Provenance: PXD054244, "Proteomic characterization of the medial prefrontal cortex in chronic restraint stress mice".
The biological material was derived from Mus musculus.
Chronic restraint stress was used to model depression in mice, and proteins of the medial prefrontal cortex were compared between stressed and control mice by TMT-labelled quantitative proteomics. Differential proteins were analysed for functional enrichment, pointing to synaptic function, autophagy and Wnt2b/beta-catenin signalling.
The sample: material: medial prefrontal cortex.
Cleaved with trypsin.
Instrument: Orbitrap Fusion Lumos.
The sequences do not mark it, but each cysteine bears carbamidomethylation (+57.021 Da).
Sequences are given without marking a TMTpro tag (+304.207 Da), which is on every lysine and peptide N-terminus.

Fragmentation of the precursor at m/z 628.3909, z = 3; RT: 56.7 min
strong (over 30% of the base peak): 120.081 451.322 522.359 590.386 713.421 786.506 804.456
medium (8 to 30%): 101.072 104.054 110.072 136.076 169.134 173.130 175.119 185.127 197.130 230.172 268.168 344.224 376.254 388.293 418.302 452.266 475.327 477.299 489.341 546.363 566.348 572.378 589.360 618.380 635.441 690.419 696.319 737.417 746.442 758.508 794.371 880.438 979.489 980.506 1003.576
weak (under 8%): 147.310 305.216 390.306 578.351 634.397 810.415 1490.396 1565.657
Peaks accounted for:
451.322  y1 +K
566.348  y2 +D
713.421  y3 +F
376.254  b1 +A
477.299  b2 +T
590.386  b3 +L
786.506  b5 +PV
572.378  b3-H2O
758.508  a5
169.134  internal PV-CO
197.130  internal PV
120.081  immonium F
305.216  whole tag
ID: ATLPVIATVFDK
Certainty: 99%
Other contenders: none close
Modified residues: only the fixed ones
Molecular formula: C76[13C]14H149N15[15N]4O23
Calculated mass: 1882.1425 Da
Mass error: +4.5 ppm
Cleavages seen: 7 of 11
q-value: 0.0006
Protein match: Regulator of MON1-CCZ1 complex (Rmc1, Q8VC42)
Neutral mass: 1882.151 Da
Order not fixed by the main ion series: P4-V5, I6-V9